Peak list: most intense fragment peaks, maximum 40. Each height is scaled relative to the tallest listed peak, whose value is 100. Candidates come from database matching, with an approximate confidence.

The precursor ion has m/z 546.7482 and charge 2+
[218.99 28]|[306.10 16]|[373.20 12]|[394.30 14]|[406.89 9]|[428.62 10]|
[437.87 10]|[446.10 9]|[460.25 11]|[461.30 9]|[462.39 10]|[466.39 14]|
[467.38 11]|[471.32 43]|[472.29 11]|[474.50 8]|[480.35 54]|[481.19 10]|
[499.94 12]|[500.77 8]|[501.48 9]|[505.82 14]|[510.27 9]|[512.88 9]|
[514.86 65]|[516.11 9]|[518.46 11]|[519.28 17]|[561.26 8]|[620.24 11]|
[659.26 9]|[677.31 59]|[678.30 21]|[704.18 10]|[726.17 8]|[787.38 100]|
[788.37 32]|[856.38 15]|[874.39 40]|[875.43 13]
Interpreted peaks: 787.38 is y7; 874.39 is y8; 788.37 is y7 M+1; 218.99 is b2; 306.10 is b3; 856.38 is y8-H2O; 394.30 is y7++; 875.43 is y8 M+1; 373.20 is y3; 460.25 is y4; 437.87 is y8++; 561.26 is y5
Ranking:
1. M(ox)ASPETSPEK	99%
Calculated mass: 1091.4805 Da
Intensity explained: 39%
Bond coverage: 5 of 9
Source protein: PB1 domain-containing protein (mhp683, Q5ZZM4)
Location: 893-902
Species: Mesomycoplasma hyopneumoniae
Precursor neutral mass: 1091.482 Da
Peptide ends: one end was not made by the enzyme

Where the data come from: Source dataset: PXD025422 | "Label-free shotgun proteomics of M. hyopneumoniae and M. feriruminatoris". Species in the dataset: Mesomycoplasma hyopneumoniae 232 and Mycoplasma feriruminatoris. Conditions of this sample: strain: 232; material: cells; medium: Hayflick medium without glucose with 0.5% sodium pyruvate; time: 48 h growth. Digestion protease: trypsin. Fragment spectra were generated by CID and measured on LTQ Orbitrap Velos. Fragment m/z values are accurate only to about 0.5.